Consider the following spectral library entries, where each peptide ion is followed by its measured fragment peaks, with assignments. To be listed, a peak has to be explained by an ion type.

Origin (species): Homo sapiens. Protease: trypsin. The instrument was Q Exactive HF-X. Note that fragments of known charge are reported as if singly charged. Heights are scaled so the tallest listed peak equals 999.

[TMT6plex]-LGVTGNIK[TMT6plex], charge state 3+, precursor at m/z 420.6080
m/z 159.076, rel 22, ann TG internal;
m/z 172.072, rel 41, ann GN internal;
m/z 230.170, rel 347, ann whole tag;
m/z 255.109, rel 26, ann TGN-18 internal;
m/z 273.119, rel 24, ann TGN internal;
m/z 315.260, rel 54, ann a1;
m/z 343.254, rel 137, ann b1;
m/z 376.276, rel 999, ann y1;
m/z 400.276, rel 656, ann b2;
m/z 471.349, rel 241, ann a3;
m/z 489.360, rel 186, ann y2;
m/z 499.344, rel 448, ann b3;
m/z 582.381, rel 28, ann b4-18;
m/z 586.377, rel 64, ann y3-17;
m/z 600.392, rel 107, ann b4;
m/z 603.405, rel 44, ann y3;
m/z 639.402, rel 17, ann b5-18;
m/z 643.398, rel 187, ann y4-17;
m/z 657.414, rel 131, ann b5;
m/z 660.424, rel 27, ann y4;
m/z 743.462, rel 53, ann y5-18;
m/z 771.457, rel 159, ann b6
Confidence: 0.99

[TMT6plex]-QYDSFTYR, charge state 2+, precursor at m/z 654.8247
m/z 112.087, rel 76, ann imm R-17;
m/z 120.081, rel 205, ann imm F;
m/z 136.076, rel 313, ann imm Y;
m/z 158.093, rel 151, ann y1-17;
m/z 175.119, rel 615, ann y1;
m/z 230.170, rel 999, ann whole tag;
m/z 321.156, rel 121, ann y2-17;
m/z 330.234, rel 127, ann a1;
m/z 338.182, rel 59, ann y2;
m/z 358.229, rel 256, ann b1;
m/z 422.204, rel 53, ann y3-17;
m/z 521.294, rel 40, ann b2;
m/z 636.320, rel 308, ann b3;
m/z 673.331, rel 400, ann y5;
m/z 705.341, rel 41, ann b4-18;
m/z 723.352, rel 199, ann b4;
m/z 842.425, rel 68, ann a5;
m/z 870.422, rel 130, ann b5;
m/z 951.420, rel 70, ann y7;
m/z 953.459, rel 61, ann b6-18;
m/z 971.469, rel 69, ann b6;
m/z 1308.642, rel 383, ann p
Confidence: 0.99